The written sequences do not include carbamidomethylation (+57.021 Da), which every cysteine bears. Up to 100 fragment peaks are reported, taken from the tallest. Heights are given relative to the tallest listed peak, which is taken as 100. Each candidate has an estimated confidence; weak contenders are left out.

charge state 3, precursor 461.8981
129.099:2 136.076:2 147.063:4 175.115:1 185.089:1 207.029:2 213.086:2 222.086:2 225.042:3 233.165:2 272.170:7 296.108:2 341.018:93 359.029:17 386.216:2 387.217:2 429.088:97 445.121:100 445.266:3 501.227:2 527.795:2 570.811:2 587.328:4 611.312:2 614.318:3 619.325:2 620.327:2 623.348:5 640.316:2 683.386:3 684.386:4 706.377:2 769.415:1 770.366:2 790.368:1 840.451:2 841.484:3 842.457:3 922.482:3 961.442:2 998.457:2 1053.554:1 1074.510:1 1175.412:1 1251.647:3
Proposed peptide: NEKEIM[Oxidation]AEIYK [0.90]
PTMs: oxidation on M6
Chemical formula: C60H98N14O21S
Monoisotopic mass: 1382.6752 Da
Intensity explained: 5%
Bond coverage: 6 of 10
Protein match: Cathepsin B (CTSB, A1E295)
Position in protein: 235-245
Protein's organism: Sus scrofa
Precursor neutral mass: 1382.672 Da
Ions assigned: 136.076: immonium Y; 501.227: b4; 570.811: y9^2; 614.318: b5; 623.348: y5; 706.377: y6-CH4SO; 770.366: y6; 961.442: b8; 1074.510: b9; 1251.647: y10-H2O

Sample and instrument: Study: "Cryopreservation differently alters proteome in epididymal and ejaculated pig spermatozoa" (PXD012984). Taxon: Sus scrofa domesticus. Recorded for this sample: material: spermatozoa. The sample was digested using trypsin. MS instrument: TripleTOF 5600.